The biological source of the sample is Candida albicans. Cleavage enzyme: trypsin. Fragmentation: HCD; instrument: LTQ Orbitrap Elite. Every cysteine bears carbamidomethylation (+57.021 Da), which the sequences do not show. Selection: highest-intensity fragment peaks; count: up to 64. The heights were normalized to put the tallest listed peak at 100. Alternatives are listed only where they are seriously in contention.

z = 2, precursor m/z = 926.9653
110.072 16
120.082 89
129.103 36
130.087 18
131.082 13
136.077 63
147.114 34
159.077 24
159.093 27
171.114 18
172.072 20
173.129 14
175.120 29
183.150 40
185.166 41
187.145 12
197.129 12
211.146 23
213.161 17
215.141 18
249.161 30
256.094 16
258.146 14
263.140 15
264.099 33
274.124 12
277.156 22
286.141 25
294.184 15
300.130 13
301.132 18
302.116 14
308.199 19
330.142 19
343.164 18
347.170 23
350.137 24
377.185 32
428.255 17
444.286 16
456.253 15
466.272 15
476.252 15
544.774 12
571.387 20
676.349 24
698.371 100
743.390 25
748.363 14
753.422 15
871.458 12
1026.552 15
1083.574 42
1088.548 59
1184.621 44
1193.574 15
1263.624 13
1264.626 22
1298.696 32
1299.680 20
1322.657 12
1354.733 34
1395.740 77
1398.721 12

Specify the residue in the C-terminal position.
R, arginine.

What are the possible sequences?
{"SANGQPPLPSIDSLWDR": "99%"}

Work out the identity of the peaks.
ion	m/z
y12++	698.371
y12	1395.740
y9	1088.548
y10-NH3	1184.621
y11	1298.696
y1	175.120
immonium W	159.093
y5	676.349
b2	159.077
b13	1264.626
b4	330.142
internal PPL	308.199
b3-NH3	256.094
b8-NH3	748.363
a2	131.082
internal NGQ	300.130
y9++	544.774

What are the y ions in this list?
y1, y5, y9, y11 and y12.

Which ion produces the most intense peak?
That peak, m/z 698.371, is y12++: the last 12 residues (PPLPSIDSLWDR), charge 2+.

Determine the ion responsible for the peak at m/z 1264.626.
m/z 1264.626 is assigned as b13, that is, the first 13 residues (SANGQPPLPSIDS), charge 1+.